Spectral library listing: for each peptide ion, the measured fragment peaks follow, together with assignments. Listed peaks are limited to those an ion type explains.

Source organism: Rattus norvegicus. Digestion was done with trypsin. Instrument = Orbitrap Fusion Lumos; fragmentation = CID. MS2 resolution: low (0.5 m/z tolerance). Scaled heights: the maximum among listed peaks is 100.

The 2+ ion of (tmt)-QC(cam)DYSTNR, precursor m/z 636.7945
m/z:230.13 | h:8 | annotation:y4-H2O++ / m/z:330.21 | h:12 | annotation:a1+
m/z:358.18 | h:22 | annotation:b1+ / m/z:518.20 | h:11 | annotation:b2+
m/z:605.35 | h:28 | annotation:a3+ / m/z:627.90 | h:100 | annotation:precursor-H2O++
m/z:633.25 | h:34 | annotation:b3+ / m/z:640.28 | h:8 | annotation:y5+
m/z:796.28 | h:22 | annotation:b4+ / m/z:883.31 | h:14 | annotation:b5+
m/z:915.28 | h:25 | annotation:y7+ / m/z:984.42 | h:8 | annotation:b6+
m/z:1098.49 | h:23 | annotation:b7+
Probability correct: 0.99

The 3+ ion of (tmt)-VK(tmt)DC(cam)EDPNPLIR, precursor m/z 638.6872
m/z:401.31 | h:20 | annotation:y3+ / m/z:402.26 | h:2 | annotation:y3+ iso1
m/z:545.86 | h:5 | annotation:b5++ / m/z:603.39 | h:100 | annotation:b6++
m/z:708.73 | h:5 | annotation:b8++ / m/z:709.43 | h:53 | annotation:y6+
m/z:710.37 | h:10 | annotation:y6+ iso1 / m/z:793.52 | h:4 | annotation:y11++
m/z:814.00 | h:6 | annotation:b10++ / m/z:1113.52 | h:5 | annotation:y9+
m/z:1114.58 | h:2 | annotation:y9+ iso1
Probability correct: 0.99

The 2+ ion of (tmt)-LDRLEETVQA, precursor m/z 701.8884
m/z:428.79 | h:5 | annotation:b5++ / m/z:458.24 | h:10 | annotation:b2+
m/z:493.41 | h:14 | annotation:b6++ / m/z:593.33 | h:25 | annotation:b8++
m/z:657.48 | h:100 | annotation:b9++ / m/z:693.13 | h:39 | annotation:precursor-H2O++
m/z:856.50 | h:6 | annotation:b5+ / m/z:928.51 | h:4 | annotation:y8-NH3+
m/z:945.47 | h:12 | annotation:y8+ / m/z:985.63 | h:5 | annotation:b6+
m/z:1069.52 | h:4 | annotation:b7-NH3+ / m/z:1086.59 | h:5 | annotation:b7+
m/z:1157.70 | h:4 | annotation:a8+ / m/z:1185.68 | h:20 | annotation:b8+
Probability correct: 0.99

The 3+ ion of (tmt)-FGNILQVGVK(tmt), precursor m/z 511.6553
m/z:376.28 | h:68 | annotation:y1+ / m/z:380.23 | h:12 | annotation:y5++
m/z:387.75 | h:26 | annotation:b5++ / m/z:451.85 | h:37 | annotation:b6++
m/z:475.45 | h:54 | annotation:y2+ / m/z:476.31 | h:13 | annotation:y2+ iso1
m/z:493.21 | h:49 | annotation:y7++ / m/z:501.39 | h:100 | annotation:b7++
m/z:505.58 | h:27 | annotation:precursor-H2O+++ / m/z:529.95 | h:71 | annotation:b8++
m/z:532.33 | h:52 | annotation:y3+ / m/z:533.37 | h:12 | annotation:y3+ iso1
m/z:579.27 | h:90 | annotation:b9++ or y9++ / m/z:631.38 | h:15 | annotation:y4+
m/z:902.42 | h:12 | annotation:b6+
Probability correct: 0.99

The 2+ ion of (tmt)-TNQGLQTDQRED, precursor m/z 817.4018
m/z:529.19 | h:14 | annotation:y4-H2O+ / m/z:547.25 | h:55 | annotation:y4+
m/z:573.27 | h:4 | annotation:b3+ / m/z:630.35 | h:4 | annotation:b4+
m/z:686.44 | h:9 | annotation:b10++ / m/z:743.37 | h:7 | annotation:b5+
m/z:750.91 | h:23 | annotation:b11++ / m/z:763.32 | h:4 | annotation:y6+
m/z:808.67 | h:28 | annotation:precursor-H2O++ / m/z:871.45 | h:10 | annotation:b6+
m/z:972.48 | h:4 | annotation:b7+ / m/z:1061.52 | h:5 | annotation:y9+
m/z:1069.51 | h:4 | annotation:b8-H2O+ / m/z:1070.52 | h:6 | annotation:b8-NH3+
m/z:1087.58 | h:100 | annotation:b8+ / m/z:1303.61 | h:4 | annotation:y11+
Probability correct: 0.99